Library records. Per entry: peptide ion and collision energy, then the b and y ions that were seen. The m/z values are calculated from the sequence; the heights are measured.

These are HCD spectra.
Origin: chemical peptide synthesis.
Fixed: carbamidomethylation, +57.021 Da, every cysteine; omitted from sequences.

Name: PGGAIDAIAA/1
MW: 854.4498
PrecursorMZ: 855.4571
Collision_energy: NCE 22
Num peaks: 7
283.140 12 b4
396.224 29 b5
511.251 37 b6
573.324 2 y6
582.288 48 b7
695.372 100 b8
766.409 55 b9

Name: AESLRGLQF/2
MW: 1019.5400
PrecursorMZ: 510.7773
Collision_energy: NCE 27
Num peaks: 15
166.086 59 y1
201.087 75 b2
288.119 8 b3
294.145 14 y2
364.208 7 b7++
428.238 13 b8++
475.259 2 y8++
557.304 12 b5
614.326 5 b6
620.352 11 y5
727.410 55 b7
733.436 11 y6
820.468 100 y7
855.468 56 b8
949.510 3 y8

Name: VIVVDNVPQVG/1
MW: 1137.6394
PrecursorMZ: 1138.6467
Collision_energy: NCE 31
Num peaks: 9
213.160 28 b2
303.166 5 y3
312.228 50 b3
400.219 100 y4
411.297 15 b4
499.287 16 y5
526.324 14 b5
640.366 58 b6
739.435 57 b7

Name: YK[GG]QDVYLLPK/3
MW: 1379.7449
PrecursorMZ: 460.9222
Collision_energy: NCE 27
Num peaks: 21
136.074 62 imm(Y)
147.113 12 y1
235.670 3 y4++
244.166 100 y2
317.202 12 y5++
325.151 7 b4++
357.250 35 y3
374.685 4 b5++
406.208 11 b2
470.334 42 y4
488.279 2 y8++
534.267 4 b3
609.348 2 y9++
633.397 82 y5
649.294 25 b4
732.465 9 y6
748.362 23 b5
847.492 7 y7
911.426 8 b6
975.551 5 y8
1024.510 2 b7

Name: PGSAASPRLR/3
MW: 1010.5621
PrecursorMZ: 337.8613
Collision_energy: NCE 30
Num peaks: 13
155.081 6 b2
175.119 18 y1
242.114 2 b3
271.182 3 y4++
288.203 3 y2
314.698 3 y5++
350.217 4 y6++
385.735 8 y7++
429.251 23 y8++
457.762 100 y9++
541.357 4 y4
628.389 3 y5
699.426 3 y6

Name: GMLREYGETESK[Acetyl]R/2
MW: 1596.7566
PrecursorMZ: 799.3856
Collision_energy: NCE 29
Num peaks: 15
175.119 100 y1
189.069 9 b2
432.257 75 y3
458.254 31 b4
561.299 9 y4
587.297 14 b5
662.347 61 y5
791.389 93 y6
848.411 58 y7
936.424 44 b8
1011.474 61 y8
1140.517 52 y9
1166.515 57 b10
1253.547 29 b11
1423.652 14 b12

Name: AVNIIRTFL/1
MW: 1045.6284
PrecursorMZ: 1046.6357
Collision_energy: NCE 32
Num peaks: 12
171.113 10 b2
285.156 100 b3
380.218 5 y3
398.240 85 b4
511.324 17 b5
536.319 15 y4
649.403 10 y5
667.425 57 b6
762.487 10 y6
768.473 18 b7
876.530 8 y7
915.541 20 b8

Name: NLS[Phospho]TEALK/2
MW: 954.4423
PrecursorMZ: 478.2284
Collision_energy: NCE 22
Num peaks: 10
147.113 19 y1
228.134 40 b2
260.197 9 y2
331.234 8 y3
395.133 4 b3
421.207 28 y7++
460.277 5 y4
561.324 17 y5
696.260 3 b6
728.323 100 y6

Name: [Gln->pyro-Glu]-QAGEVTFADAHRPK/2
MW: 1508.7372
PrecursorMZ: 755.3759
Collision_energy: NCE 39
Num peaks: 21
147.113 8 y1
183.076 19 b2
240.098 4 b3
244.166 22 y2
369.140 90 b4
397.717 11 y7++
400.267 24 y3
468.209 15 b5
471.251 10 y8++
521.775 8 y9++
537.326 25 y4
569.257 24 b6
571.309 2 y10++
608.363 100 y5
682.323 2 b13++
723.390 43 y6
794.427 69 y7
941.495 61 y8
1042.543 73 y9
1141.611 15 y10
1266.586 2 b12